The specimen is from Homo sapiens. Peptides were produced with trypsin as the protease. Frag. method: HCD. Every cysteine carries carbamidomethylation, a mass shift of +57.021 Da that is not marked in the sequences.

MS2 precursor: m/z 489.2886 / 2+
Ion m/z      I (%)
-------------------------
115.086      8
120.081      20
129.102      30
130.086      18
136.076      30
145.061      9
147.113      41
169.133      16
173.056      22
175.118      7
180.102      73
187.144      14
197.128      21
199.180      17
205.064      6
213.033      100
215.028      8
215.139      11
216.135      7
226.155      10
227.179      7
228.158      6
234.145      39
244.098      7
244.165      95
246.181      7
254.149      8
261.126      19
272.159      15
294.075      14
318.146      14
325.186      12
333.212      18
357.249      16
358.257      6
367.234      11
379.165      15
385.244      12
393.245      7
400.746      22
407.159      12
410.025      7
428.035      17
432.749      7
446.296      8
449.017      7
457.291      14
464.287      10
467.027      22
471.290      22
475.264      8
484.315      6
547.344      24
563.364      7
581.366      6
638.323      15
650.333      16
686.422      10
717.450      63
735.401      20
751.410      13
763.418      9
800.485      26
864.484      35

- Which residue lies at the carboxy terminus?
  Lysine, symbol K.

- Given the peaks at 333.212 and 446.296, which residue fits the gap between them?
  The two peaks differ by 113.084; this matches leucine or isoleucine (L/I), residue mass 113.084.

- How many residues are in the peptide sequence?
  9 residues long.

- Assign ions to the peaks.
  147.113 is y1 +K | 234.145 is y2 +S | 333.212 is y3 +V | 446.296 is y4 +L | 547.344 is y5 +T | 717.450 is y7 +GI | 864.484 is y8 +M(ox) | 432.749 is y8++ | 261.126 is b2 +IM(ox) | 318.146 is b3 +G | 129.102 is y1-H2O | 130.086 is y1-NH3 | 216.135 is y2-H2O | 215.139 is y4-NH3++ | 800.485 is y8-CH4SO | 400.746 is y8-CH4SO++ | 197.128 is b2-CH4SO | 254.149 is b3-CH4SO | 367.234 is b4-CH4SO | 581.366 is b6-CH4SO | 457.291 is prec-CH4SO++ | 272.159 is int. GIT | 385.244 is int. GITL

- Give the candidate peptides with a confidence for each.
  IM(ox)GITLVSK (confidence 99%)

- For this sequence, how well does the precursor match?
  The theoretical value, m/z 489.2886, yields a relative error of -0.1 ppm.

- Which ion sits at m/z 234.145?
  m/z: 234.145 | Ion: y2 | Description: the last 2 residues (SK), charge 1+